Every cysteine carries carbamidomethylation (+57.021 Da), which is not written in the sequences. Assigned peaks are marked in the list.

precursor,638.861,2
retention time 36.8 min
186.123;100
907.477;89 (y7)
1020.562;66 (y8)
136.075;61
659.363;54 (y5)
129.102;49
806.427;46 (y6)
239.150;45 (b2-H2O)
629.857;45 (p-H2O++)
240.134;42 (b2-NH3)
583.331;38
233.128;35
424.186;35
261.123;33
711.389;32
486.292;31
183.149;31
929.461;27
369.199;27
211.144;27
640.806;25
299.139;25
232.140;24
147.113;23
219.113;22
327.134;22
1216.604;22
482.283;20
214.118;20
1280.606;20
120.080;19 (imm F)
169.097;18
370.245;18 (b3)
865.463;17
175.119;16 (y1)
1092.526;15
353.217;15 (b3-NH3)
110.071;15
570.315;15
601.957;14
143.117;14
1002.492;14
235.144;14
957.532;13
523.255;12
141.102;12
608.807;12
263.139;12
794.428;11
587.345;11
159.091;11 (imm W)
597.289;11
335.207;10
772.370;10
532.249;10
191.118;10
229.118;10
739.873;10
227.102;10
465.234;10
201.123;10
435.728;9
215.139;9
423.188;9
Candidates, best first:
1. QKITFGWQLR, probability 99%
Modified residues: none | Monoisotopic mass: 1275.7088 Da | Cleavages seen: 5 of 9 | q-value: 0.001 | Residues whose order the peaks leave open: Q1-K2, G6-L9
Likely co-fragmented peptide: LPYYVSTYAM[Oxidation]QTIHGR [z=3] - b2 211.14, y2 232.14, y3 369.20, y4 482.28, y5 583.33, y6 711.39, y8 929.46, y9 1092.53, y11 1280.61

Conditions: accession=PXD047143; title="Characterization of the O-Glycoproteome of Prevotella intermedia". Sample organism: Prevotella intermedia ATCC 25611 = DSM 20706. Experimental condition: strain: ATCC 25611. Enzyme used for proteolysis: trypsin. Spectra were acquired on Orbitrap Fusion Lumos.